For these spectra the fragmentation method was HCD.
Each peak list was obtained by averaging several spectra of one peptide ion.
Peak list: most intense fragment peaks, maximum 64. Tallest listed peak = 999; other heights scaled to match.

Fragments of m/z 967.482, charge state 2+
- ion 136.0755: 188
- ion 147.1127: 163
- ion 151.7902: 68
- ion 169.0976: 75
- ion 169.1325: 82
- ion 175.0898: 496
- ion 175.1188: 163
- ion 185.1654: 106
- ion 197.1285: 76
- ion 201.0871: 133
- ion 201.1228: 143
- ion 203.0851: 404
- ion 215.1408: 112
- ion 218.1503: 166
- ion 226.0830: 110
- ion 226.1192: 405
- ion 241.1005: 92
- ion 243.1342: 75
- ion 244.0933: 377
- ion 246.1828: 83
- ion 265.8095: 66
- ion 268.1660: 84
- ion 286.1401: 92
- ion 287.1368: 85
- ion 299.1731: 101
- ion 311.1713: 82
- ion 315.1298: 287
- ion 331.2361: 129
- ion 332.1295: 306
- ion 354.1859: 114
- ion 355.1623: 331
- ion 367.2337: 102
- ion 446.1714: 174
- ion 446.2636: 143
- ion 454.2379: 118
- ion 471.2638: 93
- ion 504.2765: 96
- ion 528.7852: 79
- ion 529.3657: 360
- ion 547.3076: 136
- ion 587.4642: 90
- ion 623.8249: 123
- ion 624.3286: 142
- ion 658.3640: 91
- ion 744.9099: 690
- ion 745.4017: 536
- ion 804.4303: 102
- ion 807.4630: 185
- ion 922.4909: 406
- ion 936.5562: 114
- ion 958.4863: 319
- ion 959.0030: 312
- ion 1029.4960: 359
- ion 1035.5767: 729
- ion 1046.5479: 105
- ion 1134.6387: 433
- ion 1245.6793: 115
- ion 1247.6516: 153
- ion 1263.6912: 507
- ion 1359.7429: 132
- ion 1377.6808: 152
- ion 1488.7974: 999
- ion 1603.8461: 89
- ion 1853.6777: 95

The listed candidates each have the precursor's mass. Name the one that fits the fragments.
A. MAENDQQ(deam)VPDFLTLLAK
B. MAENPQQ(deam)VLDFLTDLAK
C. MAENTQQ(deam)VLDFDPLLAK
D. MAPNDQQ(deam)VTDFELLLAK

(B)

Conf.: 90%
Not ruled out: MAENPQ(deam)QVLDFLTDLAK 5%
Fragment annotation under the best match: 147.1127 [y1] | 175.0898 [a2] | 197.1285 [internal-LT-H2O] | 201.0871 [internal-AE] | 201.1228 [y2-NH3] | 203.0851 [b2] | 215.1408 [internal-LT] | 218.1503 [y2] | 226.0830 [internal-EN-H2O] | 226.1192 [internal-PQ] | 244.0933 [internal-EN] | 315.1298 [internal-AEN] | 331.2361 [y3] | 332.1295 [b3] | 355.1623 [internal-PQQ(deam)] | 446.1714 [b4] | 446.2636 [y4] | 454.2379 [internal-PQQ(deam)V] | 547.3076 [y5] | 623.8249 [y11-NH3^2] | 624.3286 [y11-NH3^2 isotope] | 744.9099 [y13^2] | 745.4017 [y13^2 isotope] | 807.4630 [y7] | 922.4909 [y8] | 958.4863 [p-H2O^2] | 959.0030 [p-H2O^2 isotope] | 1035.5767 [y9] | 1134.6387 [y10] | 1245.6793 [y11-H2O] | 1263.6912 [y11] | 1488.7974 [y13]